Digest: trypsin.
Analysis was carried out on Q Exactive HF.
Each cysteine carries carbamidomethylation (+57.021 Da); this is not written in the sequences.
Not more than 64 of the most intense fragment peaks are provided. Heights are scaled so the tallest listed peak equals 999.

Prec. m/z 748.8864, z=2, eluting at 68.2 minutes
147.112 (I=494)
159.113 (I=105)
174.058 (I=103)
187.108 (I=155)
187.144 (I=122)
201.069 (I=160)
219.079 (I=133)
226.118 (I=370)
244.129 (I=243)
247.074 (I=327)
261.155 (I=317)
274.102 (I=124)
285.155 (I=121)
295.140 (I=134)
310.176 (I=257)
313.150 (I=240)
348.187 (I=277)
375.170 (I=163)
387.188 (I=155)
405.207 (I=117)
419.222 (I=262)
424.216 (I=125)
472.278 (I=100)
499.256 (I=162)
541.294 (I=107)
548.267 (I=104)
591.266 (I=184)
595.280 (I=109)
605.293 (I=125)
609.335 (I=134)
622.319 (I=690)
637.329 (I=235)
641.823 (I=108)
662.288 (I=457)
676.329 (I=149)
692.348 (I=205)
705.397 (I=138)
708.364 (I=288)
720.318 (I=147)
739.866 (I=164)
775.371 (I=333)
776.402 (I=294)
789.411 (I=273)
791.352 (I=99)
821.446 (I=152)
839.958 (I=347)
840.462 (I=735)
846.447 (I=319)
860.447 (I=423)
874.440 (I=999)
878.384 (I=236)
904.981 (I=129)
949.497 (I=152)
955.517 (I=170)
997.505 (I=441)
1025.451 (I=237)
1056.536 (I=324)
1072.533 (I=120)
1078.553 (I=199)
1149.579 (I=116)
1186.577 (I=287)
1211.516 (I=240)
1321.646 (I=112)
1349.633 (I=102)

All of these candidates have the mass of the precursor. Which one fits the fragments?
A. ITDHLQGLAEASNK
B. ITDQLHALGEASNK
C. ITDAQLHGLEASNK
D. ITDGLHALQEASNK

Option D. Counting the matched b and y ions gives 12 for A, 13 for B, 10 for C and 19 for D.

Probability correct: 99%
Fragment annotation: 147.112 = y1; 187.144 = a2; 244.129 = y2-NH3; 261.155 = y2; 274.102 = int. TDG; 348.187 = y3; 387.188 = b4; 419.222 = y4; 499.256 = y9^2; 548.267 = y5; 609.335 = a6; 637.329 = b6; 641.823 = y12^2; 676.329 = y6; 692.348 = y13^2; 708.364 = b7; 789.411 = y7; 821.446 = b8; 860.447 = y8; 949.497 = b9; 997.505 = y9; 1078.553 = b10; 1149.579 = b11